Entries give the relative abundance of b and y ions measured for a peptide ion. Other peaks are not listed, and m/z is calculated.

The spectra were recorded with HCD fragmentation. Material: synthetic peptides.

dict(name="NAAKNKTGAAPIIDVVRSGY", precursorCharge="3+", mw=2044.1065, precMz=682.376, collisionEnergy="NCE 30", mzs=np.array([182.081,186.087,257.124,326.135,428.735,454.745,464.254,482.236,511.287,512.780,559.814,569.322,581.304,595.332,625.864,627.357,680.373,683.378,728.405,732.912,795.400,830.954,856.464,895.002,908.484,927.501,930.521,1021.568,1118.620,1137.637,1189.658,1317.716]), intensities=np.array([0.31,0.31,0.15,0.03,0.01,0.03,0.09,0.13,0.03,0.18,0.70,0.24,0.33,0.06,0.09,0.03,0.37,0.09,0.03,0.03,0.96,0.04,0.06,0.07,1.00,0.40,0.09,0.22,0.52,0.04,0.04,0.03]), label=["y_1","b_2","b_3","y_3","b_9²⁺","y_8²⁺","b_10²⁺","y_4","y_9²⁺","b_11²⁺","y_10²⁺","b_12²⁺","y_5","y_11²⁺","b_13²⁺","b_6","y_6","b_14²⁺","b_7","b_15²⁺","y_7","y_16²⁺","b_9","y_17²⁺","y_8","b_10","y_18²⁺","y_9","y_10","b_12","y_11","y_13"])

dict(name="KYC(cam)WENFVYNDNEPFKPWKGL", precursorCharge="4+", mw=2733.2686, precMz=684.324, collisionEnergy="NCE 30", mzs=np.array([132.102,189.123,292.166,317.218,384.163,441.184,452.196,486.787,503.298,514.718,536.600,600.350,608.330,638.276,665.843,722.865,728.445,767.318,804.396,853.930,881.361,927.465,972.567,1028.429,1101.609,1127.498,1215.652,1330.679]), intensities=np.array([0.04,0.02,0.03,0.13,0.02,0.06,0.07,0.04,0.02,0.15,0.05,0.31,0.09,0.08,0.16,0.33,0.04,0.11,1.00,0.23,0.38,0.03,0.25,0.35,0.02,0.09,0.03,0.02]), label=["y_1","y_2","b_2","y_3","b_5²⁺","b_6²⁺","b_3","y_8²⁺","y_4","b_7²⁺","y_13³⁺","y_5","y_10²⁺","b_4","y_11²⁺","y_12²⁺","y_6","b_5","y_13²⁺","y_14²⁺","b_6","y_15²⁺","y_8","b_7","y_9","b_8","y_10","y_11"])

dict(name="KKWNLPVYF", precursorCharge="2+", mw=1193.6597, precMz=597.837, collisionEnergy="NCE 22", mzs=np.array([166.086,257.197,329.150,433.766,443.277,515.298,525.271,557.319,638.355,670.404,866.525,938.477,1029.588,1066.572]), intensities=np.array([0.26,0.08,0.57,0.10,0.03,1.00,0.31,0.05,0.04,0.33,0.63,0.07,0.19,0.07]), label=["y_1","b_2","y_2","b_7²⁺","b_3","b_8²⁺","y_4","b_4","y_5","b_5","b_7","y_7","b_8","y_8"])

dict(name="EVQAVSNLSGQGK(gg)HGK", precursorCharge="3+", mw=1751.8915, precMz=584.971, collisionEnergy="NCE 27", mzs=np.array([204.134,229.118,341.193,357.177,413.220,428.214,456.736,513.278,527.282,570.299,613.815,614.314,640.353,663.350,698.868,762.898,768.411,825.433,912.465,1025.549,1139.592,1226.624]), intensities=np.array([0.03,0.09,0.03,0.06,0.02,0.04,0.07,0.08,0.02,0.13,1.00,0.48,0.06,0.55,0.76,0.42,0.01,0.07,0.14,0.03,0.01,0.03]), label=["y_2","b_2","y_3","b_3","y_7²⁺","b_4","y_8²⁺","y_9²⁺","b_5","y_10²⁺","y_11²⁺","b_6","y_5","y_12²⁺","y_13²⁺","y_14²⁺","y_6","y_7","y_8","y_9","y_10","y_11"])